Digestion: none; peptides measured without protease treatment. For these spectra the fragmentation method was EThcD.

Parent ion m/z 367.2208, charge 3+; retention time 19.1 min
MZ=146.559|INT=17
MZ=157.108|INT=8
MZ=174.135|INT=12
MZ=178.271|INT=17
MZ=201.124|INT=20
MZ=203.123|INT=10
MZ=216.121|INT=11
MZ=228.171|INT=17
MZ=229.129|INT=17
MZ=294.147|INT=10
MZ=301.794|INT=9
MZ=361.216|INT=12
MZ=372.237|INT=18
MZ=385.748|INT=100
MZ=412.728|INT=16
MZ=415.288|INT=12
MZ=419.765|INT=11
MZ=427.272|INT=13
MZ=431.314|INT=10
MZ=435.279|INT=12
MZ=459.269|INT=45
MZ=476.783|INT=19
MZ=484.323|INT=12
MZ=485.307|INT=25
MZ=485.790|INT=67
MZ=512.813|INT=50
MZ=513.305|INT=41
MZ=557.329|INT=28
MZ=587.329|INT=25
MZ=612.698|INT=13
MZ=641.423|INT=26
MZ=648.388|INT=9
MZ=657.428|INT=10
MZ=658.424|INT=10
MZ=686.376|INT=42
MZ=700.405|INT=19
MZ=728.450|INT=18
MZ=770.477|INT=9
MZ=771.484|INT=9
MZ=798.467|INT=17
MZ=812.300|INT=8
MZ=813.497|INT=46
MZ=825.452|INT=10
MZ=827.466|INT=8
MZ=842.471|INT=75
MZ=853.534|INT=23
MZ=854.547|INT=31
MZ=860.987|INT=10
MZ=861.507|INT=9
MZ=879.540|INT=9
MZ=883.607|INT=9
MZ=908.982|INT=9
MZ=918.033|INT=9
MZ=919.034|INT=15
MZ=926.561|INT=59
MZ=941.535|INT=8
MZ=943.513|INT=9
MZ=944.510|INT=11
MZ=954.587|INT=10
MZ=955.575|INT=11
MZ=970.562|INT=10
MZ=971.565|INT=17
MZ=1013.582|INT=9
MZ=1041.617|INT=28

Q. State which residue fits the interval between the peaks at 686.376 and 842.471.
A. Spacing 156.095 -> arginine (R), residue mass 156.101.

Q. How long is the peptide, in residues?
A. 9 residues in total.

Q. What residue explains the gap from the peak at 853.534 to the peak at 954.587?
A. For a gap of 101.053, the match is threonine (T), with residue mass 101.048.

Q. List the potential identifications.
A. ETVPLERKK
Confidence in the match: 0.99

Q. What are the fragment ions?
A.
431.314 → y3
770.477 → y6
385.748 → y6²⁺
435.279 → y7²⁺
415.288 → z3
657.428 → z5
853.534 → z7
427.272 → z7²⁺
954.587 → z8
825.452 → b7
557.329 → c5
686.376 → c6
842.471 → c7
970.562 → c8
485.790 → c8²⁺
658.424 → z5+H
854.547 → z7+H
361.216 → p-H2O³⁺

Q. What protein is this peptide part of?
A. Heterogeneous nuclear ribonucleoproteins A2/B1 (HNRNPA2B1, P22626), residues 6 to 14.